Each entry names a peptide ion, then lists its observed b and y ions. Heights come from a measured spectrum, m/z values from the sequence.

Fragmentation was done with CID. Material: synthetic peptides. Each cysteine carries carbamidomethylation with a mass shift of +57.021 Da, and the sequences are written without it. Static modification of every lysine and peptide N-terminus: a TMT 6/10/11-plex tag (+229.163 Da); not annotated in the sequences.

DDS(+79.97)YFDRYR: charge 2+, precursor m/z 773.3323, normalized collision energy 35
(338.18,6) = y2
(345.20,31) = b1
(460.22,100) = b2
(494.28,38) = y3
(543.72,5) = y7++
(601.24,2) = y8++
(609.31,1) = y4
(627.22,2) = b3
(686.28,6) = b8++
(756.38,15) = y5
(919.44,3) = y6
(937.35,3) = b5
(1052.38,22) = b6
(1086.44,45) = y7
(1201.47,12) = y8
(1371.55,3) = b8

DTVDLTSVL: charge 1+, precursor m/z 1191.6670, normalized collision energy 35
(345.20,4) = b1
(446.24,7) = b2
(545.31,14) = b3
(660.34,100) = b4
(773.42,51) = b5
(874.47,60) = b6
(961.50,58) = b7
(1060.57,86) = b8

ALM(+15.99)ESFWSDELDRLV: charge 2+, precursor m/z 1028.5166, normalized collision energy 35
(301.21,8) = b1
(387.27,43) = y3
(414.29,17) = b2
(473.75,3) = y8++
(502.30,4) = y4
(561.33,10) = b3
(615.38,22) = y5
(640.32,3) = y10++
(683.84,7) = y11++
(690.37,18) = b4
(744.43,100) = y6
(777.40,8) = b5
(859.45,19) = y7
(878.42,4) = y14++
(913.44,56) = b13++
(924.47,26) = b6
(946.48,47) = y8
(969.98,43) = b14++
(1110.55,19) = b7
(1132.56,19) = y9
(1197.58,8) = b8
(1279.63,10) = y10
(1312.61,53) = b9
(1366.66,36) = y11
(1441.65,12) = b10
(1495.71,11) = y12
(1554.73,4) = b11
(1642.74,10) = y13
(1669.76,28) = b12
(1755.83,7) = y14

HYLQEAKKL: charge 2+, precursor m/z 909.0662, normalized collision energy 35
(367.23,21) = b1
(459.33,1) = y4++
(486.26,2) = b6++
(489.36,8) = y2
(530.29,23) = b2
(587.88,2) = y6++
(643.38,20) = b3
(644.42,13) = y7++
(664.89,11) = b7++
(725.96,32) = y8++
(771.44,26) = b4
(843.52,100) = b8++
(846.62,19) = y3
(917.65,34) = y4
(971.51,12) = b6
(1046.70,21) = y5
(1174.76,28) = y6
(1287.84,36) = y7
(1328.77,6) = b7
(1450.90,28) = y8